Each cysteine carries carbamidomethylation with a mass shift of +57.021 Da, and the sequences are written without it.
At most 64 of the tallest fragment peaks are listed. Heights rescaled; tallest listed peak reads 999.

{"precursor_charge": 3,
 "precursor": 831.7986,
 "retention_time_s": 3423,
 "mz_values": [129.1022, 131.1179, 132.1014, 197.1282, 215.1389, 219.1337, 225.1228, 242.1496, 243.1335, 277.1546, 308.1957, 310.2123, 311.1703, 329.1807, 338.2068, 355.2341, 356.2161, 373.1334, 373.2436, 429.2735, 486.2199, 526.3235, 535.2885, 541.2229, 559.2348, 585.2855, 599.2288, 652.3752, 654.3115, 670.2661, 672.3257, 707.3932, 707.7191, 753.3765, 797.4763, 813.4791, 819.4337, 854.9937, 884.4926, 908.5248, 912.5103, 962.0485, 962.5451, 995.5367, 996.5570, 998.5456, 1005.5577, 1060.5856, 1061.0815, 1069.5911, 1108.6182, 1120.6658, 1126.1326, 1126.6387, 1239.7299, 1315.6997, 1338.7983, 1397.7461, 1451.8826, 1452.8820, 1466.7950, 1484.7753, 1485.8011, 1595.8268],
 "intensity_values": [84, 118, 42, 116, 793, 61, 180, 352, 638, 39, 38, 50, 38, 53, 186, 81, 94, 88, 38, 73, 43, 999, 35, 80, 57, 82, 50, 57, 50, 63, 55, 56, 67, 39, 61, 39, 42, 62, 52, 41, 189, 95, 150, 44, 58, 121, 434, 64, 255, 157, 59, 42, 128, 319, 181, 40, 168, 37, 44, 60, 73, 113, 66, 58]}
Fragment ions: 132.1014: y1 | 215.1389: a2 | 219.1337: y2 | 225.1228: b2-H2O | 242.1496: internal-LQ | 243.1335: b2 | 308.1957: internal-PPL | 311.1703: internal-LQS-H2O | 329.1807: internal-LQS | 338.2068: b3-H2O | 355.2341: internal-ILQ | 356.2161: b3 | 373.1334: internal-DDAA | 429.2735: y4 | 526.3235: y5 | 652.3752: b6-H2O | 797.4763: y15²⁺ | 854.9937: y16²⁺ | 912.5103: y17²⁺ | 962.0485: y18²⁺ | 962.5451: y18²⁺ iso1 | 996.5570: y19-H2O²⁺ | 998.5456: y9 | 1005.5577: y19²⁺ | 1060.5856: y20-H2O²⁺ | 1061.0815: y20-NH3²⁺ | 1069.5911: y20²⁺ | 1108.6182: y10-H2O | 1126.1326: y21²⁺ | 1126.6387: y10 | 1239.7299: y11 | 1338.7983: y12 | 1451.8826: y13 | 1452.8820: y13 iso1
Possible sequences:
- EILQSVDDAAIVIKNTKEPPLSL, 99%
Intensity explained: 78%
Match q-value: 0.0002
Protein's organism: Homo sapiens
Measured neutral mass: 2492.374 Da
Order not fixed by the main ion series: E1-I2, N15-E18, P20-L21

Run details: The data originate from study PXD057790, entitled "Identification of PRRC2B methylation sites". Derived from Homo sapiens. Sample conditions: strain: HEK 293T; extract: chymotrypsin digest. Digestion enzyme: chymotrypsin. Instrument = Q Exactive; fragmentation = HCD.